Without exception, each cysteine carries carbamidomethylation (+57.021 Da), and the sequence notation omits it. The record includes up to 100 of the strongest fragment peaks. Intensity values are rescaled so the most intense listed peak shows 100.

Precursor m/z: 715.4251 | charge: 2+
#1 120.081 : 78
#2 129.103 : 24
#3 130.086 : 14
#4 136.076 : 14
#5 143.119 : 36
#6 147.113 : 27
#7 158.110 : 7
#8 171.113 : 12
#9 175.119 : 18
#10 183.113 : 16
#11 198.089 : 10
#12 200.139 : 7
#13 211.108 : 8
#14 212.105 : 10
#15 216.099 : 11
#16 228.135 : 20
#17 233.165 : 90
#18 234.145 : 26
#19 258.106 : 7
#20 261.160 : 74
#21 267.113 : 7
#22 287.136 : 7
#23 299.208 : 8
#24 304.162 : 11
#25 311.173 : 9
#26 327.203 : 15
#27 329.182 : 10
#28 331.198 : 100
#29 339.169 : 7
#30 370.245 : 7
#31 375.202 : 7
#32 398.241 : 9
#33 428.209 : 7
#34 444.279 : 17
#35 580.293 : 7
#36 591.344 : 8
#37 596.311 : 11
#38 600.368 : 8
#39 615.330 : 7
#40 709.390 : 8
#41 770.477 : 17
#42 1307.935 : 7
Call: IFINTAGIGVIPSK [confident]
PTMs: none
Chemical formula: C67H112N16O18
Theoretical neutral mass: 1428.8341 Da
Bond coverage: 7 of 13
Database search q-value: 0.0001
Annotation: 147.11 = y1+, 234.15 = y2+, 331.20 = y3+, 444.28 = y4+, 600.37 = y6+, 770.48 = y8+, 261.16 = b2+, 129.10 = y1-H2O+, 130.09 = y1-NH3+, 233.17 = a2+, 143.12 = internal-GI-CO, 171.11 = internal-GI, 198.09 = internal-NT-H2O, 200.14 = internal-IN-CO, 216.10 = internal-NT, 228.14 = internal-IN, 287.14 = internal-NTA, 311.17 = internal-INT-H2O, 327.20 = internal-GIGV, 329.18 = internal-INT, 375.20 = internal-FIN, 120.08 = imm(F)

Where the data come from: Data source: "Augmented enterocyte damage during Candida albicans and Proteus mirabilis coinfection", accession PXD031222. Organisms in this study: Candida albicans and Proteus mirabilis HI4320. Sample details: strain: HI4320; medium: KBM cell culture medium; treatment: none (unconditioned medium); time: 5 h. Protein cleavage by trypsin. Tandem mass spectra were obtained on Q Exactive HF.